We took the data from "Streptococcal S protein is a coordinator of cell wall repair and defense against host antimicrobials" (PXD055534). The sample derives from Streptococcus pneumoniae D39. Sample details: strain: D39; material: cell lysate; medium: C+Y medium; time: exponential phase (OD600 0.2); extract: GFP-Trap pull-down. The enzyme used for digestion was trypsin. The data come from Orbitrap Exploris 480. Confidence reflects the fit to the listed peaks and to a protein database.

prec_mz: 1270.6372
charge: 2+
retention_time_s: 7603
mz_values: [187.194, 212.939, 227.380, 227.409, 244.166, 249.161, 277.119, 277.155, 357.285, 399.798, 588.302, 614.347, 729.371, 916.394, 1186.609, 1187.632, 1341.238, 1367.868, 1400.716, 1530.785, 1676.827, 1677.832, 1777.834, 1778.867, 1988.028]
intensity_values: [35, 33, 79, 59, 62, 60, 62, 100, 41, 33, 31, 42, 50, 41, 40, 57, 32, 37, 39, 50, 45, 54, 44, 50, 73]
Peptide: LYFEPLTFEDVMNVIDLEQPK
Certainty: 90%
Elemental formula: C118H178N24O36S; Calculated mass: 2539.2556 Da; Intensity explained: 56%; Backbone bonds with an ion: 9 of 20; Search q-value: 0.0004; Source protein: Carbamoyl phosphate synthase large chain (carB, Q04K48); Neutral mass: 2539.260 Da; Stretches of unproven order: L1-Y2, F3-E4, P5-L6, F8-E9, D10-V11, M12-I15, L17-Q19, P20-K21
Ions assigned: 277.155 [b2], 1988.028 [y17], 277.119 [int(FE)], 244.166 [y2], 249.161 [a2], 1677.832 [y14 iso1], 729.371 [y6], 1676.827 [y14], 1777.834 [y15], 614.347 [y5], 1186.609 [y10], 1400.716 [y12], 588.302 [int(PLTFE)]